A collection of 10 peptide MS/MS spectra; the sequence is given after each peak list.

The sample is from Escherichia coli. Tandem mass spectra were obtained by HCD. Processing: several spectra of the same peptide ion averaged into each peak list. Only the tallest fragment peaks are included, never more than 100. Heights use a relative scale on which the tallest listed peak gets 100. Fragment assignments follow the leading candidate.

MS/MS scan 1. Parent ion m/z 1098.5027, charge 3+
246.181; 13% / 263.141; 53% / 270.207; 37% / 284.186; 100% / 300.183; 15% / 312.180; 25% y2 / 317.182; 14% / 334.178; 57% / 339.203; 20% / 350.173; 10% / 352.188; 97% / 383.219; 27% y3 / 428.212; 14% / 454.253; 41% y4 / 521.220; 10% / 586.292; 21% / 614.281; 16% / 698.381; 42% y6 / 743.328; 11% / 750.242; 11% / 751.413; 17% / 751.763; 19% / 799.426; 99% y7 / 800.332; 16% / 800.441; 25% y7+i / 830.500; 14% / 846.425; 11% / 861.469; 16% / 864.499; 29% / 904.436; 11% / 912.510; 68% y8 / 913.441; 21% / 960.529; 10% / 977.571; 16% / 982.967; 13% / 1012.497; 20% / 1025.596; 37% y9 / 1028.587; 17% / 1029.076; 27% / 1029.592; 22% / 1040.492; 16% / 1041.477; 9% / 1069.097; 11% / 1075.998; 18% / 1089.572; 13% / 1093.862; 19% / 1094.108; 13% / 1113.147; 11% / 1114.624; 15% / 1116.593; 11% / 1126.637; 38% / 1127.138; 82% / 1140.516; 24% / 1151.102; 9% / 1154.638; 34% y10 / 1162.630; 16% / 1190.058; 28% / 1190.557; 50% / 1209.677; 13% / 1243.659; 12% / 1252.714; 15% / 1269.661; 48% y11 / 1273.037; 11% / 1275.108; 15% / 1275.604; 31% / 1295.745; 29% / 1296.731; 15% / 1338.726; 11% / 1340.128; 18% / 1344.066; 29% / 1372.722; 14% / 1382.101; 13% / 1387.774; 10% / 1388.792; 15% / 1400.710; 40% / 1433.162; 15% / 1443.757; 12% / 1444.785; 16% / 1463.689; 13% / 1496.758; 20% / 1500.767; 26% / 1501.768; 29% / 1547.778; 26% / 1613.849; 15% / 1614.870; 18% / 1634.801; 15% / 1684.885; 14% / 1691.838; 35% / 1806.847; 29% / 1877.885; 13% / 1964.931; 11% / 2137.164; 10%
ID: VADQGEEGIVEADSADGSFM(ox)DELLTLMAAHR
How sure: good, 90%

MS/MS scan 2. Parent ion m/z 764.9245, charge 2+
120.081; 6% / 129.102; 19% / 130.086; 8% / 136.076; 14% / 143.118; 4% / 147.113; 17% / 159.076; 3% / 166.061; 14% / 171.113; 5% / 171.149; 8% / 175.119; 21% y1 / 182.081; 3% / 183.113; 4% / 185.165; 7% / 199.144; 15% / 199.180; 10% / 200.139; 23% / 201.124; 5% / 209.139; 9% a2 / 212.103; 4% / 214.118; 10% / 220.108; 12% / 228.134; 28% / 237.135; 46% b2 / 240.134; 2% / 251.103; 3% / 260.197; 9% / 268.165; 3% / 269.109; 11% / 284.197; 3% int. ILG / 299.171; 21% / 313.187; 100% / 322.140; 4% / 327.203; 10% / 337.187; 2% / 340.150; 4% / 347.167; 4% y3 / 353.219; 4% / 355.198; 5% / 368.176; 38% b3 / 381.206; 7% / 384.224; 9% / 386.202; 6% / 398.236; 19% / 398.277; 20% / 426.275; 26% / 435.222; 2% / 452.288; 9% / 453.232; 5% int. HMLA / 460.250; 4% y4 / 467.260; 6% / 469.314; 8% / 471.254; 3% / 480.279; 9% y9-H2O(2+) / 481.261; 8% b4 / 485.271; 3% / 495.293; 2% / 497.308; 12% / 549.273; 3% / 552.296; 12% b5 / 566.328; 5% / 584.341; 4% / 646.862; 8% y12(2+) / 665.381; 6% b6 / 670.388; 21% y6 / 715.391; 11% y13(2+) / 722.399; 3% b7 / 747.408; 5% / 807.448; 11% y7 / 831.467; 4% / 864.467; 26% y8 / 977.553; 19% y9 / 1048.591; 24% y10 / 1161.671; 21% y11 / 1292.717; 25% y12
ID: VHMLALGHPILGDR
How sure: firm, 99%

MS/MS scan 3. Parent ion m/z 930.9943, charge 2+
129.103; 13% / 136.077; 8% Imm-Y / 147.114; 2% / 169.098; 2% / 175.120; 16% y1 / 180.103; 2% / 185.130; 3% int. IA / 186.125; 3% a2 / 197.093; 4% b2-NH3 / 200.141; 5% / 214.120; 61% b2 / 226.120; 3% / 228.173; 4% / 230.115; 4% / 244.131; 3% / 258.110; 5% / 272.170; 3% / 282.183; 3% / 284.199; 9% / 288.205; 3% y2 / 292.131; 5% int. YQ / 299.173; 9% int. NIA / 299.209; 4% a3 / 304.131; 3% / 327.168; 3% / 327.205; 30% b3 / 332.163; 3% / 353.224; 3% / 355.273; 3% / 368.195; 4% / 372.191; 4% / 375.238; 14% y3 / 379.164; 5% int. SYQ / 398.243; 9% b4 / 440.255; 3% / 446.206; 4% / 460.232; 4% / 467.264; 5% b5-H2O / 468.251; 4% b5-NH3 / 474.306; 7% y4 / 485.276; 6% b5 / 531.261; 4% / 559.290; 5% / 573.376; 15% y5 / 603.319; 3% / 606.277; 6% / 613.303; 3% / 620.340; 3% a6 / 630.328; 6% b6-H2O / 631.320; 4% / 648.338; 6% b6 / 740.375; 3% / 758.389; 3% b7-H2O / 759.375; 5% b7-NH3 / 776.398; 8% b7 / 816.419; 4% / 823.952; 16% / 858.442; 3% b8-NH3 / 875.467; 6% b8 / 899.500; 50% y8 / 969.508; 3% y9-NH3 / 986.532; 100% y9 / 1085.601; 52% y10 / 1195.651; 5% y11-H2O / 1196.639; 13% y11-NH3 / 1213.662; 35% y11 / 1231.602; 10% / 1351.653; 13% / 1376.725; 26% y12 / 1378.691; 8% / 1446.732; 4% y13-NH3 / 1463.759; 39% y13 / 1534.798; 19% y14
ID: VNIASYQVSPNDVVSIR
How sure: firm, 99%

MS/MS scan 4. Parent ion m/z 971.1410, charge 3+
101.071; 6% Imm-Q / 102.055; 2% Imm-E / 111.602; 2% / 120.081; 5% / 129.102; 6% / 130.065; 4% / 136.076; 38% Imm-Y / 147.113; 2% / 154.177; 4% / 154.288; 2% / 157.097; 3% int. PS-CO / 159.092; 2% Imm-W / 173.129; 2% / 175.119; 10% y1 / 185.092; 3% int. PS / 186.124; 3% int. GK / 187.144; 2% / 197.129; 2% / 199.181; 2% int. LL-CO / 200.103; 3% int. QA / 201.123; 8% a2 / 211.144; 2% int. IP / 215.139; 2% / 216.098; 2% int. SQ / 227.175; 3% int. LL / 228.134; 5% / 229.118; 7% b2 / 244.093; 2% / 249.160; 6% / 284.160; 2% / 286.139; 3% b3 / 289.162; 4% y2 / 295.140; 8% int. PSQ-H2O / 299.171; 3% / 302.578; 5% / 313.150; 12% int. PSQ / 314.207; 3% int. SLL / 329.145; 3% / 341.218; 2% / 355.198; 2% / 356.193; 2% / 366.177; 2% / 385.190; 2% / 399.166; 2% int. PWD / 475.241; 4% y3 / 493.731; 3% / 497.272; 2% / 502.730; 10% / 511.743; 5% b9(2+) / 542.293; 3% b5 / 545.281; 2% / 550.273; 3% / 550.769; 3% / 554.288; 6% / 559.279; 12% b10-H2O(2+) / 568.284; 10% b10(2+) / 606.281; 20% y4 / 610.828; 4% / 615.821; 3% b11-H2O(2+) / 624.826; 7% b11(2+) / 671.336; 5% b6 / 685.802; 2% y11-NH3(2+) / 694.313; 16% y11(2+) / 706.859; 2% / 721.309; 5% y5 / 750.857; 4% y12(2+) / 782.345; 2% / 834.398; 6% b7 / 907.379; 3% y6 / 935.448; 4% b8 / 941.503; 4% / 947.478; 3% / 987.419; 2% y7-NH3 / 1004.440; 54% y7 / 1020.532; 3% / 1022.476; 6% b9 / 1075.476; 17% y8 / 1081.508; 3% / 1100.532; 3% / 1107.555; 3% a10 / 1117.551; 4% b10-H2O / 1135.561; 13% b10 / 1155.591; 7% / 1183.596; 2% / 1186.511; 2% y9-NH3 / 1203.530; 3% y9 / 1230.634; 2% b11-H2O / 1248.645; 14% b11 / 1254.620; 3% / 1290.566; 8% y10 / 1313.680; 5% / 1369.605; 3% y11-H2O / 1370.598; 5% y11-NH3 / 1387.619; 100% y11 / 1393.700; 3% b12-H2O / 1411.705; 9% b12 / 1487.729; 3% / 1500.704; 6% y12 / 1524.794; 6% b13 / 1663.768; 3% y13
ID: VEGKQEYTSLLYIPSQAPWDMWNR
How sure: firm, 99%

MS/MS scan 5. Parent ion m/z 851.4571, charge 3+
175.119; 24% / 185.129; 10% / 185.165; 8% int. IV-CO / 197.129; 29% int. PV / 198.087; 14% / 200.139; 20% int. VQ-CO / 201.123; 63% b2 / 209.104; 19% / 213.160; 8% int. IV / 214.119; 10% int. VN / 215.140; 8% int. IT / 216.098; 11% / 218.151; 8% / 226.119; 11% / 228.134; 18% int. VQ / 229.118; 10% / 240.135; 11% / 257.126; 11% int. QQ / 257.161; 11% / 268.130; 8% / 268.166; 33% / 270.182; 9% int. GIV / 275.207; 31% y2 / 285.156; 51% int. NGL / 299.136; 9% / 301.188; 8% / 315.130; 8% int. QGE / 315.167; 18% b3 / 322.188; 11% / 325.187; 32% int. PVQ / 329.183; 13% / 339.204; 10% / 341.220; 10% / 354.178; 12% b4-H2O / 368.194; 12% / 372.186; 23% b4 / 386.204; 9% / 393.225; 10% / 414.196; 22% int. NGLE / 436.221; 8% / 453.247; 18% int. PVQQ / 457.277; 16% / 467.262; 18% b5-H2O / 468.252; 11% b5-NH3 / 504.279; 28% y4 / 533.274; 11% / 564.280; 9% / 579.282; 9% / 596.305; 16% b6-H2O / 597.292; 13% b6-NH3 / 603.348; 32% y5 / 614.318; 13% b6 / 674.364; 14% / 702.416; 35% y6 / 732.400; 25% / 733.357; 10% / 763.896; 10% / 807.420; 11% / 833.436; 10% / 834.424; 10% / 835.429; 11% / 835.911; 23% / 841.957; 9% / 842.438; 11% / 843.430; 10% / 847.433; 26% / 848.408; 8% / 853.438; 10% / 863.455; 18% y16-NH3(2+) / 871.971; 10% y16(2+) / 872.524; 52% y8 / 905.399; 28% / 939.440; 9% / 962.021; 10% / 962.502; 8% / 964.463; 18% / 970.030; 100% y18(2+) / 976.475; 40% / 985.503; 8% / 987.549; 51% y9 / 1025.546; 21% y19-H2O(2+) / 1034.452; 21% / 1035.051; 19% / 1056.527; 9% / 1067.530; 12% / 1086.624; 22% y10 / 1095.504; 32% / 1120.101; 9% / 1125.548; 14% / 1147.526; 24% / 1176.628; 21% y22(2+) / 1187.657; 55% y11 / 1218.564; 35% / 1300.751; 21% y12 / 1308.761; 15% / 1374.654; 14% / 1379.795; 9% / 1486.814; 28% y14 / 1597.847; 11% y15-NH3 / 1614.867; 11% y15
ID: TVNGLEPVQQGEITVDGIVVNDKK
How sure: firm, 99%

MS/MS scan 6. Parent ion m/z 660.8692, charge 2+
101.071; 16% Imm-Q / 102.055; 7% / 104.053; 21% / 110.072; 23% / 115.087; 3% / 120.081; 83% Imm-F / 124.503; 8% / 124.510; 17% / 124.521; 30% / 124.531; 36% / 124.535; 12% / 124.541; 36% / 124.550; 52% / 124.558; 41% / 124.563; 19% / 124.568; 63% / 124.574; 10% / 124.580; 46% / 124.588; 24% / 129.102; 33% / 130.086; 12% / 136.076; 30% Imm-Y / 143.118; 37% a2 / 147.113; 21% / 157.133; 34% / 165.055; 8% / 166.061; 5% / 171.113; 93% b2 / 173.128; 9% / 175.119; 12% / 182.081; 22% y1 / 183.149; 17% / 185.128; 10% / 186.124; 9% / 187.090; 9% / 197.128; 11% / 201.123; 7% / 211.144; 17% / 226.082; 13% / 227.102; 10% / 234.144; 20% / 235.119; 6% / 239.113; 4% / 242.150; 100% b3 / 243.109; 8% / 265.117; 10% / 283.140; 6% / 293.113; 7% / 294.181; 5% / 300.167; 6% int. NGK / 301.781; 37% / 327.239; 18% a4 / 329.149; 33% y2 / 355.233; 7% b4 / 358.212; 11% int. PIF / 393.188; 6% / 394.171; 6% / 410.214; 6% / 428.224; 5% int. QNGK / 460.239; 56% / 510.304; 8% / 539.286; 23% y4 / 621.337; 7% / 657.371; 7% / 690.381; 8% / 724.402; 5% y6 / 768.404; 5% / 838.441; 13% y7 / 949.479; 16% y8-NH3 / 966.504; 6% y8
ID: VAAIQNGKPIFY
How sure: firm, 99%

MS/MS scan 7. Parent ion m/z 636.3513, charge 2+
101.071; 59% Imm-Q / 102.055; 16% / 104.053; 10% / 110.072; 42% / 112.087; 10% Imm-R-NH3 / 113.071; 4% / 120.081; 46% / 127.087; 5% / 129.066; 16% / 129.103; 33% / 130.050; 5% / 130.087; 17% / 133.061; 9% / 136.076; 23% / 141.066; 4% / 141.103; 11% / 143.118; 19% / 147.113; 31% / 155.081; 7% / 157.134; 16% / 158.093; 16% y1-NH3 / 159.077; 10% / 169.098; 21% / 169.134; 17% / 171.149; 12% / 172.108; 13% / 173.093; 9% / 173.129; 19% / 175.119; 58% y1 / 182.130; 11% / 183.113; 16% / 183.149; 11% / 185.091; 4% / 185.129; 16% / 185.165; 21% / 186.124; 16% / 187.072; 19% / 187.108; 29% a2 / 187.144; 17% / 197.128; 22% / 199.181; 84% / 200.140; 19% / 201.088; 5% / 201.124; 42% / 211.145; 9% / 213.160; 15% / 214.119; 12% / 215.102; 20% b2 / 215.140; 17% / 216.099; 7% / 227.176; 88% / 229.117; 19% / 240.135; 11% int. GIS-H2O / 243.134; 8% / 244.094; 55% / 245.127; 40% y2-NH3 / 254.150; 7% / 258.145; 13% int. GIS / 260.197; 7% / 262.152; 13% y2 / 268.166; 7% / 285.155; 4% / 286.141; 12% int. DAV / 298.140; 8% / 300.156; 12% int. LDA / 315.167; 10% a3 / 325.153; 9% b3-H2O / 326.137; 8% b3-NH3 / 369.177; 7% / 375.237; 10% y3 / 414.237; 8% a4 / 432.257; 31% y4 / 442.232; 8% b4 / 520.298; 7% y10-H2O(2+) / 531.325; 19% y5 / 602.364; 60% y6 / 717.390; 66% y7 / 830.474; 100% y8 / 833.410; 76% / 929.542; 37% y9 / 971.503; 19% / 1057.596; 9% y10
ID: VDQVLDAVGISR
How sure: firm, 99%

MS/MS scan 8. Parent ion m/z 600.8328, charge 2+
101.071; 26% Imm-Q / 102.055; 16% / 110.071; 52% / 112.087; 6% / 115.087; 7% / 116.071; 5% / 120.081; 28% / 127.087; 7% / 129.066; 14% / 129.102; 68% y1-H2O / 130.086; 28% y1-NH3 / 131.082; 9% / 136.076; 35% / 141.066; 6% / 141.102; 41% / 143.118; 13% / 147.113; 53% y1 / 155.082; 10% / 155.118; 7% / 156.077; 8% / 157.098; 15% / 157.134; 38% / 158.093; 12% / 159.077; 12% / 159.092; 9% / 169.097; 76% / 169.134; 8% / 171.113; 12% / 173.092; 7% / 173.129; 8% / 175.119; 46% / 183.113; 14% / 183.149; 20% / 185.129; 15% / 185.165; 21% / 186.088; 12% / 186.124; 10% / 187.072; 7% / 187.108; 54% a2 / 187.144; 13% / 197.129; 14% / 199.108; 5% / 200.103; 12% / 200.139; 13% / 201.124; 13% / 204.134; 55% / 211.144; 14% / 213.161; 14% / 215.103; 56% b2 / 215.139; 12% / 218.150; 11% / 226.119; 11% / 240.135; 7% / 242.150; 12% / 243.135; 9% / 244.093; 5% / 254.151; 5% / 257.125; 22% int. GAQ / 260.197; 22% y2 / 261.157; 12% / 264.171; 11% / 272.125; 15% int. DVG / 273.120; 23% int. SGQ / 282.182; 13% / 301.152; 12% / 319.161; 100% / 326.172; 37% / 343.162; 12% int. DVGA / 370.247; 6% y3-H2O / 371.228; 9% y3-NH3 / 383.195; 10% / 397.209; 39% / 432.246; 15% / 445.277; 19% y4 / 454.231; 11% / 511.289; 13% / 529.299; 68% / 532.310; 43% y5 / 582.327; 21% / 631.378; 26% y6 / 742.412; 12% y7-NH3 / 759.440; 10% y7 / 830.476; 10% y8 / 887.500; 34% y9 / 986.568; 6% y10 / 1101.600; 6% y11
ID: VDVGAQVSGQLK
How sure: firm, 99%

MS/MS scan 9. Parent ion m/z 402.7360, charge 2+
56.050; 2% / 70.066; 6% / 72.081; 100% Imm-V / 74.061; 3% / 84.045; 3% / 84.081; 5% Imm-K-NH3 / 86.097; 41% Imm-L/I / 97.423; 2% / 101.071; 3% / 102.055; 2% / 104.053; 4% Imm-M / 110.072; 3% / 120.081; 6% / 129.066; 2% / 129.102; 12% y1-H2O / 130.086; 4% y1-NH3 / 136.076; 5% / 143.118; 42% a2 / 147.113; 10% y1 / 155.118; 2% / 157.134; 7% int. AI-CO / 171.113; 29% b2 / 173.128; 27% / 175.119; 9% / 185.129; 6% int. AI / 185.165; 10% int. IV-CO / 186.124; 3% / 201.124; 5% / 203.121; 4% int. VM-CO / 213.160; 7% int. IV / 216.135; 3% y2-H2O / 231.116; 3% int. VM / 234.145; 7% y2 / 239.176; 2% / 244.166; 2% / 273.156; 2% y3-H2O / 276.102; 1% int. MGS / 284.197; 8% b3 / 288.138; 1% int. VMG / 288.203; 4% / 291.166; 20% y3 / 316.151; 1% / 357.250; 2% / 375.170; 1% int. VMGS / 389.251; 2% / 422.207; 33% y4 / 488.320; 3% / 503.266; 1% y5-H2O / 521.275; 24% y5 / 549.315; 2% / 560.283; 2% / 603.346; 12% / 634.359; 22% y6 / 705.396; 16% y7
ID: VAIVMGSK
How sure: firm, 99%

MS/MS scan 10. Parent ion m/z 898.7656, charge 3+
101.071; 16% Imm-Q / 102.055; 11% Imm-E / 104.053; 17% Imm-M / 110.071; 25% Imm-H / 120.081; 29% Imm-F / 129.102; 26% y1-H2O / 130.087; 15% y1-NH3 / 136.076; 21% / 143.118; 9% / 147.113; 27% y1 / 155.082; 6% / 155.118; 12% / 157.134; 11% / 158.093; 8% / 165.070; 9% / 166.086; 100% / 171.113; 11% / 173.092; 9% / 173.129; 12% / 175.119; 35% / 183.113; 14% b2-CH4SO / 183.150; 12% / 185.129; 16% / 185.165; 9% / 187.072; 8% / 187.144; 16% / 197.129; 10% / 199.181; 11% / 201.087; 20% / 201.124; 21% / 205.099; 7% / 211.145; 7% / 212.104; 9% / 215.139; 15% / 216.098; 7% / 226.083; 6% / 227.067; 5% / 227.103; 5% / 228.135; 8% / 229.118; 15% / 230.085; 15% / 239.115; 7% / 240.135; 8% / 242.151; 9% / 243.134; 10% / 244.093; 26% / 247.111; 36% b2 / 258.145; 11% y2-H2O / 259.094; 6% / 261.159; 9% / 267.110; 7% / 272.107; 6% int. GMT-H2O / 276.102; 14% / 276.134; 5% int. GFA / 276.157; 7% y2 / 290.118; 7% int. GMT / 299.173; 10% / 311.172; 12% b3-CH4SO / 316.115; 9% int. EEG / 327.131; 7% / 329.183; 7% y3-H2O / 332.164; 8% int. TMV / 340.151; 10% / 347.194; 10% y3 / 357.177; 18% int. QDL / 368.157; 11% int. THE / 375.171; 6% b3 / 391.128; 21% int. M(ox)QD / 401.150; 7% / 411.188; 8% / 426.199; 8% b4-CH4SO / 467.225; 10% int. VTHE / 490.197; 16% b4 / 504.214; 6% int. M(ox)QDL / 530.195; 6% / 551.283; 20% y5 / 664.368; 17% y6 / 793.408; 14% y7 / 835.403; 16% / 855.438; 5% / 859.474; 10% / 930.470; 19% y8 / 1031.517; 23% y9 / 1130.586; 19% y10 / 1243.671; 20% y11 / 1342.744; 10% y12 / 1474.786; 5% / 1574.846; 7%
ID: VM(ox)QDLAEEGMTMVIVTHEIGFAEK
How sure: firm, 99%